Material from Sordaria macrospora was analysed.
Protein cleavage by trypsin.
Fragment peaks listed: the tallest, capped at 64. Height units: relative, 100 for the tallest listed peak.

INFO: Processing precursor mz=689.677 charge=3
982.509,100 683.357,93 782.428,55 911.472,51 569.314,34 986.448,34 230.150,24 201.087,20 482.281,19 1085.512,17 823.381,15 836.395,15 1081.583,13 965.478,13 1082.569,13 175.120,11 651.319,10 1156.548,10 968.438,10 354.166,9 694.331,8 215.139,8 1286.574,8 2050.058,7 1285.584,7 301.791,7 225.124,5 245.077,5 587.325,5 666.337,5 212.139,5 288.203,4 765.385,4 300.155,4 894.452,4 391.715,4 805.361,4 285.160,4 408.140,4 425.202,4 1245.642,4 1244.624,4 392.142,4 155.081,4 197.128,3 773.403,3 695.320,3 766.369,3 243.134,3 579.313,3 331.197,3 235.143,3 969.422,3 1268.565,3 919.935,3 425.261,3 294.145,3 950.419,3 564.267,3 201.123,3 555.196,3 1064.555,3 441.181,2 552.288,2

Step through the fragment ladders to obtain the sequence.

The uncharged mass of the precursor at m/z 689.677 (3+) is 2066.009 Da.

y ladder from the C-terminus, baseline water + proton = 19.018:
y1 175.120: +156.102 = R
y2 288.203: +113.083 = L/I
y3 425.261: +137.058 = H
y4 482.281: +57.020 = G
y5 569.314: +87.033 = S
y6 683.357: +114.043 = N
y7 782.428: +99.071 = V
y8 911.472: +129.044 = E
y9 982.509: +71.037 = A
y10 1081.583: +99.074 = V
End of the y ladder to MH+: 985.43 = a gap, left open

Take a proton (1.007) as the start and read the b series from the N-terminus:
b2 230.150: +229.143 = perhaps K + T (order unknown)
b3 331.197: +101.047 = T
b5 579.313: +248.116 = perhaps F + T (order unknown)
b6 694.331: +115.018 = D
b7 823.381: +129.050 = E
b8 986.448: +163.067 = Y
b9 1085.512: +99.064 = V
b10 1156.548: +71.036 = A
b11 1285.584: +129.036 = E

Partial sequence: [229.143]T[248.116]DEYVAEVNSGHLR. Mass does not tell L from I, so L stands for either.

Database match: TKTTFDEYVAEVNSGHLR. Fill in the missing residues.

229.143: TK, 229.143 by calculation
248.116: TF, 248.116 by calculation
Its calculated mass is 2066.007 Da, and the precursor gives 2066.009.

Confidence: very high, 99%
Explained peaks: y1 175.120, internal AE 201.087, b2-H2O 212.139, b2 230.150, internal DE 245.077, y5²⁺ 285.160, y2 288.203, internal VAE 300.155, b3 331.197, y7²⁺ 391.715, internal FDE 392.142, internal DEY 408.140, y3 425.261, y4 482.281, y5-NH3 552.288, y5 569.314, b5 579.313, y6-NH3 666.337, y6 683.357, b6 694.331, y7-NH3 765.385, y7 782.428, b7-H2O 805.361, b7 823.381, y8-NH3 894.452, y8 911.472, y9-NH3 965.478, b8-H2O 968.438, b8-NH3 969.422, y9 982.509, b8 986.448, y10-NH3 1064.555, y10 1081.583, b9 1085.512, b10 1156.548, y11 1244.624, b11-NH3 1268.565, b11 1285.584